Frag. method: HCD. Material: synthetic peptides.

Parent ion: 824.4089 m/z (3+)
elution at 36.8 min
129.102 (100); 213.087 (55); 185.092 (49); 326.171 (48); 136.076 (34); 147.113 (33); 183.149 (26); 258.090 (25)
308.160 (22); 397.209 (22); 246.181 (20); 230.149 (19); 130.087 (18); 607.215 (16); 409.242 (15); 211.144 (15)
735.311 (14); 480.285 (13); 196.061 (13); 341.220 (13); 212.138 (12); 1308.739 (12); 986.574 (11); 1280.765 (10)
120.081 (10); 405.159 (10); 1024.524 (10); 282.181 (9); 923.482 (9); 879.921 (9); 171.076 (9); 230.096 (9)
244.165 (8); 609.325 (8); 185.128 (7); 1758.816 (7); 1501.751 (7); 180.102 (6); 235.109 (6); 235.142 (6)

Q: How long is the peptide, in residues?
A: Residue count: 22.

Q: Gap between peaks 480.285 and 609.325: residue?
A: They sit 129.040 apart, and that matches glutamate (E) (residue mass 129.043).

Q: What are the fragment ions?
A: 147.113 = y1 | 246.181 = y2 | 409.242 = y3 | 480.285 = y4 | 609.325 = y5 | 923.482 = y8 | 1024.524 = y9 | 1501.751 = y13 | 879.921 = y15^2 | 213.087 = b2 | 326.171 = b3 | 397.209 = b4 | 129.102 = y1-H2O | 130.087 = y1-NH3 | 308.160 = b3-H2O | 185.092 = a2 | 183.149 = PL-CO internal | 185.128 = LA internal | 211.144 = PL internal | 212.138 = TK-H2O internal | 230.096 = PC(+57.02)-CO internal | 230.149 = TK internal | 235.109 = FS internal | 258.090 = PC(+57.02) internal | 282.181 = PLA internal | 405.159 = PC(+57.02)F internal | 607.215 = PC(+57.02)FSD internal | 735.311 = PC(+57.02)FSDK internal | 120.081 = imm. F | 136.076 = imm. Y

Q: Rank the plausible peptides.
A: DPLASTKPC(+57.02)FSDKTSNLEAYVK
Estimated probability: 99%

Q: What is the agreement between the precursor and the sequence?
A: Theoretical m/z = 824.4089, thus error = 0.0 ppm.

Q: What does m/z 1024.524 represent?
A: m/z 1024.524 is identified as y9, representing the last 9 residues (TSNLEAYVK), charge 1+.